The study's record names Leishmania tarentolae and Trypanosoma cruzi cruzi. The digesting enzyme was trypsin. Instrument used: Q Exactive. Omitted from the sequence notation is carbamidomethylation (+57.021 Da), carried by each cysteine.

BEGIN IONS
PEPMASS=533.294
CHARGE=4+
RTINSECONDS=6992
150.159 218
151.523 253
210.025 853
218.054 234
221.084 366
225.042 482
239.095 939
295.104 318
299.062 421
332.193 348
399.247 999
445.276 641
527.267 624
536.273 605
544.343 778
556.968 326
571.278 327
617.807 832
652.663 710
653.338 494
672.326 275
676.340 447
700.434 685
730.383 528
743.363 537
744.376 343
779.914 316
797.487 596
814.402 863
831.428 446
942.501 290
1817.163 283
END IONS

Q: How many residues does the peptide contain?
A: Residue count: 19.

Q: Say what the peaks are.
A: 332.193 [y3 +NAK]; 445.276 [y4 +L]; 544.343 [y5 +V]; 700.434 [y7 +GV]; 797.487 [y8 +P]; 399.247 [y8^2]; 571.278 [b4]; 672.326 [b5 +T]; 743.363 [b6 +A]; 814.402 [b7 +A]; 942.501 [b8 +K]; 536.273 [b9^2 +E]; 617.807 [b10^2 +Y]; 744.376 [b13^2 +VPG]; 527.267 [b9-18^2]

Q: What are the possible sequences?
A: RMPWTAAKEYVPGVVLNAK, 0.99

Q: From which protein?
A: Trafficking protein particle complex subunit (C3747_97g160, A0A2V2WI27, Trypanosoma cruzi), residues 37 to 55 (shared; other genes: 2).

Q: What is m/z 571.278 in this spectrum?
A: m/z 571.278 is assigned as b4, that is, the first 4 residues (RMPW), charge 1+.

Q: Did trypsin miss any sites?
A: Total missed: 2 (after R1 and K8).